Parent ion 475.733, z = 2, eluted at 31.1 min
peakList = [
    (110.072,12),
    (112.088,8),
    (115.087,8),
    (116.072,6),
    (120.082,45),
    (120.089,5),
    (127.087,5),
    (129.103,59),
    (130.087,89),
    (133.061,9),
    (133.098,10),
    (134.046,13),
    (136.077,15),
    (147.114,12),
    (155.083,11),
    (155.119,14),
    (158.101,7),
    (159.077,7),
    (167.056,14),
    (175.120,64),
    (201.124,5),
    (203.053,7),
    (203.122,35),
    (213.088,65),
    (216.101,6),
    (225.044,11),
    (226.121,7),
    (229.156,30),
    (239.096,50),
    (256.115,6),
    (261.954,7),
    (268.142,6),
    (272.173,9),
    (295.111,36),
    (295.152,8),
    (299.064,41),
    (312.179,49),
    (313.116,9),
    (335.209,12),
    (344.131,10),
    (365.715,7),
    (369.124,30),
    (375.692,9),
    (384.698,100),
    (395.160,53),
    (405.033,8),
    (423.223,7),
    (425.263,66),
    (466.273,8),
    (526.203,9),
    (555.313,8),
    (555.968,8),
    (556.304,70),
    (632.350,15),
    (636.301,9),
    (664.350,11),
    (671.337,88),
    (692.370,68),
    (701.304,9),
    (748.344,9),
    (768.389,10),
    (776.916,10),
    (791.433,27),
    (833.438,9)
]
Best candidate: [Gln->pyro-Glu]-QAPDMLHR (0.99)
Modifications: cyclisation to pyroglutamate on the N-terminus; Formula: C40H63N13O12S; Explained intensity: 39%; From protein: Ras GTPase-activating protein-binding protein 1 (G3BP1, Q13283); Taxon: Homo sapiens; Residues the ladder does not order: Q1-A2
Fragment matches: 110.072 = Imm-H | 112.088 = Imm-R-17 | 155.083 = a2 | 175.120 = y1 | 295.152 = y2-17 | 312.179 = y2 | 344.131 = internal PDM | 375.692 = y6-18(2+) | 384.698 = y6(2+) | 395.160 = b4 | 425.263 = y3 | 526.203 = b5 | 556.304 = y4 | 671.337 = y5 | 768.389 = y6

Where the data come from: The sample was prepared from Homo sapiens. Peptides were fragmented with HCD.